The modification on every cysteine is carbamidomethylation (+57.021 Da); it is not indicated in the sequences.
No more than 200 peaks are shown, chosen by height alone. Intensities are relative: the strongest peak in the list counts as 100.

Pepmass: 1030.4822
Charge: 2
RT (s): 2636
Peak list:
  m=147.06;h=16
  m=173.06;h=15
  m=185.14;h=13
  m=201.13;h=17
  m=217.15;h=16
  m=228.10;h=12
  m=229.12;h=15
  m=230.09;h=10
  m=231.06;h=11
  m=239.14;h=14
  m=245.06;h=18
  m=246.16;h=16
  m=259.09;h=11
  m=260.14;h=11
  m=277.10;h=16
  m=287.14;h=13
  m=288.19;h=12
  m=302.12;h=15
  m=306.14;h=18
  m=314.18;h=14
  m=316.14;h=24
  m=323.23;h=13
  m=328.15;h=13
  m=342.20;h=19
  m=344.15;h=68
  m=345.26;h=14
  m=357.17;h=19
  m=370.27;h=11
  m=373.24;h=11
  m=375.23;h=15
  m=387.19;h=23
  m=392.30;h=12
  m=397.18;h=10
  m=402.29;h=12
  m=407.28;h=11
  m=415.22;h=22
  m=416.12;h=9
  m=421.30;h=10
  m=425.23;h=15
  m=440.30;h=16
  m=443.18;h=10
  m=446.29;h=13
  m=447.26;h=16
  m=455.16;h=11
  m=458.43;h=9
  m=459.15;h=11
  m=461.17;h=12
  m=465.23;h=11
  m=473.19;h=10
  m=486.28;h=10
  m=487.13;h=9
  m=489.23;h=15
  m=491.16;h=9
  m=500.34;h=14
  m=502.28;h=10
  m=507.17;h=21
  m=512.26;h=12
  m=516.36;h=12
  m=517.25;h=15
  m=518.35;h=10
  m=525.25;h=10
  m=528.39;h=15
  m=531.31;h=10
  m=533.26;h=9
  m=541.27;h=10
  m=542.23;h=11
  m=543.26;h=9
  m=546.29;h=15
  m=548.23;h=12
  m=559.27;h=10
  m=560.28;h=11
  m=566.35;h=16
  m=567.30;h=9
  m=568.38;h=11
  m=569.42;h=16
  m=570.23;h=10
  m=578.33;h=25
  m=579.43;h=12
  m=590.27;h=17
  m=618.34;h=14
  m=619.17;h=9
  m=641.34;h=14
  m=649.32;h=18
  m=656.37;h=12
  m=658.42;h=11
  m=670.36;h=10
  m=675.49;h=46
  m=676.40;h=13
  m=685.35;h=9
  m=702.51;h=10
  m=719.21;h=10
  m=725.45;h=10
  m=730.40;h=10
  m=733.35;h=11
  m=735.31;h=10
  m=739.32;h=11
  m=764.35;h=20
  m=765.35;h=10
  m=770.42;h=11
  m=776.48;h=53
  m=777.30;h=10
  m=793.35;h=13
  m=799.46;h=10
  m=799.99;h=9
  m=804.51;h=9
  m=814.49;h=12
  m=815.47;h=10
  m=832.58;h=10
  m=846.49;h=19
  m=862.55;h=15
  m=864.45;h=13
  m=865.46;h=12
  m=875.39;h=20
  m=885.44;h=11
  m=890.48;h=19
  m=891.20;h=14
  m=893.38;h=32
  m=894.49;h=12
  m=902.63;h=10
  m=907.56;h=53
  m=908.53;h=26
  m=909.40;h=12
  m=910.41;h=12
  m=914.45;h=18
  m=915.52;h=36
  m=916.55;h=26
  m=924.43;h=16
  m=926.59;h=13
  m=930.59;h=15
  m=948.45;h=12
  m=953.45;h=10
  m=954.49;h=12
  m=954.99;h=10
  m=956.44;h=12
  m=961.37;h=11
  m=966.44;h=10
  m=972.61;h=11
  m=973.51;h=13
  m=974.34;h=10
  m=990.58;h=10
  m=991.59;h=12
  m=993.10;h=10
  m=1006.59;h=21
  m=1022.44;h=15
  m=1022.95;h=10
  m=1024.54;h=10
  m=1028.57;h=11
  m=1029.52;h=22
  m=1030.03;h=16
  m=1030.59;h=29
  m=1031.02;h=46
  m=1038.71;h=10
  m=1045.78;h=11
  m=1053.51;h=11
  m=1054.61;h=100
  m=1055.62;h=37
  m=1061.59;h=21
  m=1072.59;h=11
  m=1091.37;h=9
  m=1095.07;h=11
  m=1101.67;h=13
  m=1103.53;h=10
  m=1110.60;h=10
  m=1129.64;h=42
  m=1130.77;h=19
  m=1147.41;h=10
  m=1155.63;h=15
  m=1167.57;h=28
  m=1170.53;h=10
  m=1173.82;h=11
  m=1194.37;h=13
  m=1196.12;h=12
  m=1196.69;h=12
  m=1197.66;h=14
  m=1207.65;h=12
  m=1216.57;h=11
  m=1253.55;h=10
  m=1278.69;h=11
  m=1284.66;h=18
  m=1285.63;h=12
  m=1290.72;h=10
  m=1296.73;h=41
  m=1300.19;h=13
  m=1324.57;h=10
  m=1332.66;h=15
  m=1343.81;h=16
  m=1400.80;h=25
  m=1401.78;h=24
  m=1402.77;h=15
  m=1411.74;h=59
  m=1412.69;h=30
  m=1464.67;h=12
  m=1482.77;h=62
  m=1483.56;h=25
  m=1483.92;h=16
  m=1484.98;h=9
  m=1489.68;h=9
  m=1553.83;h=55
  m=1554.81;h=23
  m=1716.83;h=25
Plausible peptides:
1) DDLYAADEIFMTGTAAEVK | 99%
Mods: none; Calculated monoisotopic mass: 2058.9456 Da; Precursor mass error: +2.1 ppm; Intensity explained: 34%; Bonds covered: 14 of 18; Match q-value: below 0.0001; Organism: Nitrosopumilus maritimus
Annotated peaks: 231.06 [b(2)]; 316.14 [a(3)]; 344.15 [b(3)]; 375.23 [y(3)]; 446.29 [y(4)]; 489.23 [b(4)-18]; 500.34 [y(5)-17]; 560.28 [b(5)-18]; 578.33 [b(5)]; 579.43 [b(5) iso1]; 618.34 [y(6)]; 649.32 [b(6)]; 658.42 [y(7)-17]; 675.49 [y(7)]; 676.40 [y(7) iso1]; 764.35 [b(7)]; 765.35 [b(7) iso1]; 776.48 [y(8)]; 777.30 [y(8) iso1]; 875.39 [b(8)-18]; 893.38 [b(8)]; 894.49 [b(8) iso1]; 907.56 [y(9)]; 908.53 [y(9) iso1]; 915.52 [y(17)(2+)]; 1006.59 [b(9)]; 1054.61 [y(10)]; 1055.62 [y(10) iso1]; 1167.57 [y(11)]; 1284.66 [b(11)]; 1285.63 [b(11) iso1]; 1296.73 [y(12)]; 1411.74 [y(13)]; 1412.69 [y(13) iso1]; 1482.77 [y(14)]; 1553.83 [y(15)]; 1554.81 [y(15) iso1]; 1716.83 [y(16)]

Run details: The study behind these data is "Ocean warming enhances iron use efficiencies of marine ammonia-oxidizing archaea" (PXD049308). Species: Nitrosopumilus maritimus SCM1. Experimental condition: strain: SCM1; material: whole cells; medium: trace metal clean medium with 1 mM ammonia. Proteolysis was carried out with trypsin. MS/MS acquired on Orbitrap Fusion. Fragment masses are of low resolution, good to about 0.5 m/z.